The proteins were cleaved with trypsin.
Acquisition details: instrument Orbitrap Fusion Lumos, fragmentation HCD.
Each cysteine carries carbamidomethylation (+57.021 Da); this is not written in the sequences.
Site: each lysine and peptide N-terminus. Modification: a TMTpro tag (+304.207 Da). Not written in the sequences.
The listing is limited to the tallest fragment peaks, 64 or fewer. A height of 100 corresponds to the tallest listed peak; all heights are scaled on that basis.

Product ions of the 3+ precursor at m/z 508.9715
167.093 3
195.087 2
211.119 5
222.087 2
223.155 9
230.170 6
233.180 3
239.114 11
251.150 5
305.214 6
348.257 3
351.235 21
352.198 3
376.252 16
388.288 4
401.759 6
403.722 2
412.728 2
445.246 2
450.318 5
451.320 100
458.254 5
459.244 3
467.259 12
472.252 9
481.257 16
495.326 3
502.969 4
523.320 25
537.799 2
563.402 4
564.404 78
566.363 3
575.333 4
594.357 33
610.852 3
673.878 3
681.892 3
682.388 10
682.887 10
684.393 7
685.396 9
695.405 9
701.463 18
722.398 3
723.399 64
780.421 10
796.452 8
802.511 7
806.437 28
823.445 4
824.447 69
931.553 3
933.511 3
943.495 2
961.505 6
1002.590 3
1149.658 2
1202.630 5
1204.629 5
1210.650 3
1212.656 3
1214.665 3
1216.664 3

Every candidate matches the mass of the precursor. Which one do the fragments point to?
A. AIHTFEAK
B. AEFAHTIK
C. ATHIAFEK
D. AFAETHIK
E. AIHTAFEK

Selected: D, AFAETHIK. Matched ions (b and y): 5 for A, 11 for B, 5 for C, 18 for D and 5 for E.

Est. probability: 99%
Peak labels: 211.119: int TH-28; 223.155: int HI-28; 239.114: int TH; 251.150: int HI; 305.214: intact tag; 348.257: a1; 351.235: y3^2+; 352.198: int THI; 376.252: b1; 401.759: y4^2+; 451.320: y1; 472.252: b6-18^2+; 481.257: b6^2+; 495.326: a2; 502.969: precursor-18^3+; 523.320: b2; 537.799: b7^2+; 564.404: y2; 566.363: a3; 575.333: y7^2+; 594.357: b3; 695.405: a4; 701.463: y3; 723.399: b4; 796.452: a5; 802.511: y4; 806.437: b5-18; 824.447: b5; 931.553: y5; 933.511: a6; 943.495: b6-18; 961.505: b6; 1002.590: y6; 1149.658: y7